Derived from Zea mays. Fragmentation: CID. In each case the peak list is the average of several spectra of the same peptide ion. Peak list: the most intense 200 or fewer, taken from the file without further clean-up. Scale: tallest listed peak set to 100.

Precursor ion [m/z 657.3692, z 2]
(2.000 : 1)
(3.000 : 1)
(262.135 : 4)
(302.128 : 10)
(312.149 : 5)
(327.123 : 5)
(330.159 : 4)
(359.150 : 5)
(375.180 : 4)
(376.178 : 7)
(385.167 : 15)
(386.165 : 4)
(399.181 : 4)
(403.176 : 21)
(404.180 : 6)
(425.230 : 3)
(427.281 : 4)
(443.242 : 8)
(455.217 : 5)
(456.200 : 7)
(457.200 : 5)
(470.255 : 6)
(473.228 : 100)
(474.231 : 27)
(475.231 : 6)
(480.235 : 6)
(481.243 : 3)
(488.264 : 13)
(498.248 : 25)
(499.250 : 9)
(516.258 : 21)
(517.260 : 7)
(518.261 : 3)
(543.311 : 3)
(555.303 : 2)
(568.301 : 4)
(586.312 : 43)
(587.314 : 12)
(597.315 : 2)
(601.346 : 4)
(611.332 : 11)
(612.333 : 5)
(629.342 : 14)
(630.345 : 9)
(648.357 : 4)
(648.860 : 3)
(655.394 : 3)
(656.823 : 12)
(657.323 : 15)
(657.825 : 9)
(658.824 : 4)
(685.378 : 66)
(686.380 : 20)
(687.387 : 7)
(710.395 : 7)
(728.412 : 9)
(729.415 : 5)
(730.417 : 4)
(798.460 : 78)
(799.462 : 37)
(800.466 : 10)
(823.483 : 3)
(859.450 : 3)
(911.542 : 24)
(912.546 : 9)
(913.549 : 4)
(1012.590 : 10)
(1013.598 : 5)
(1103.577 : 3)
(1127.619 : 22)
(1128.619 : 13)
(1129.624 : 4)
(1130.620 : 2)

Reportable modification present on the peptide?
No, there is none to report.

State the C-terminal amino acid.
That is lysine (K).

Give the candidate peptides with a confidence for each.
* SVDTLIVIPNDK (0.99)

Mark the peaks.
262.135 (y2+), 302.128 (b3+), 312.149 (internal-DTL-H2O), 327.123 (internal-PND), 330.159 (internal-DTL), 359.150 (y3-NH3+), 375.180 (a4+), 376.178 (y3+), 385.167 (b4-H2O+), 386.165 (b4-H2O+ iso1), 403.176 (b4+), 404.180 (b4+ iso1), 427.281 (internal-TLIV), 443.242 (internal-DTLI), 455.217 (y4-H2O+), 456.200 (y4-NH3+), 457.200 (y4-NH3+ iso1), 473.228 (y4+), 474.231 (y4+ iso1), 475.231 (y4+ iso2), 488.264 (a5+), 498.248 (b5-H2O+), 499.250 (b5-H2O+ iso1), 516.258 (b5+), 517.260 (b5+ iso1), 518.261 (b5+ iso2), 555.303 (y10-H2O++), 568.301 (y5-H2O+), 586.312 (y5+), 587.314 (y5+ iso1), 601.346 (a6+), 611.332 (b6-H2O+), 612.333 (b6-H2O+ iso1), 629.342 (b6+), 630.345 (b6+ iso1), 648.357 (parent-H2O++), 648.860 (parent-H2O++ iso1), 685.378 (y6+), 686.380 (y6+ iso1), 687.387 (y6+ iso2), 710.395 (b7-H2O+), 728.412 (b7+), 729.415 (b7+ iso1), 730.417 (b7+ iso2), 798.460 (y7+), 799.462 (y7+ iso1), 800.466 (y7+ iso2), 823.483 (b8-H2O+), 911.542 (y8+), 912.546 (y8+ iso1), 913.549 (y8+ iso2), 1012.590 (y9+), 1013.598 (y9+ iso1), 1127.619 (y10+), 1128.619 (y10+ iso1), 1129.624 (y10+ iso2), 1130.620 (y10+ iso3)

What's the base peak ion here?
m/z 473.228 corresponds to y4+, i.e. the last 4 residues (PNDK), charge 1+.